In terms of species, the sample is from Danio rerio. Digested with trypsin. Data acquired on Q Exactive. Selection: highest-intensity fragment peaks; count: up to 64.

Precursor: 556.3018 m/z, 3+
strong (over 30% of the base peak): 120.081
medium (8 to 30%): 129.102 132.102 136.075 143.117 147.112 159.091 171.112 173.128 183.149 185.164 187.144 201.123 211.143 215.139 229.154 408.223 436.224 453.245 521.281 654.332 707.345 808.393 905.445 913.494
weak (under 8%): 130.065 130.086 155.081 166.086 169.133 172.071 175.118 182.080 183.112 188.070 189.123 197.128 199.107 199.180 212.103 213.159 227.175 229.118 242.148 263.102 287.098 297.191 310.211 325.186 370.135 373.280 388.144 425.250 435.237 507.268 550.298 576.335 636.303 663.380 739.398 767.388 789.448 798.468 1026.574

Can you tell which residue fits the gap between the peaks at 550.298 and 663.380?
They sit 113.082 apart, and that matches leucine or isoleucine (L/I) (residue mass 113.084).

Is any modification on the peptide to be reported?
No modification to report.

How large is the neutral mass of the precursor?
The value is 1665.884 Da, the product of (m/z − 1.00728) and 3.

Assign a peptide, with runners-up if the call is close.
QGGPIPIVPTADFQAR, probability 0.99

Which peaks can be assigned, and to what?
immonium F = 120.081; y8 = 905.445; b5 = 453.245; y7 = 808.393; y4 = 521.281; y6 = 707.345; b7 = 663.380; y1 = 175.118; y5 = 636.303; a5 = 425.250; b5-H2O = 435.237; b6 = 550.298; int PIV = 310.211; int GGP = 212.103; int GGPI = 325.186

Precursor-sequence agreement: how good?
The calculated value is m/z 556.3019, and the resulting error is -0.2 ppm.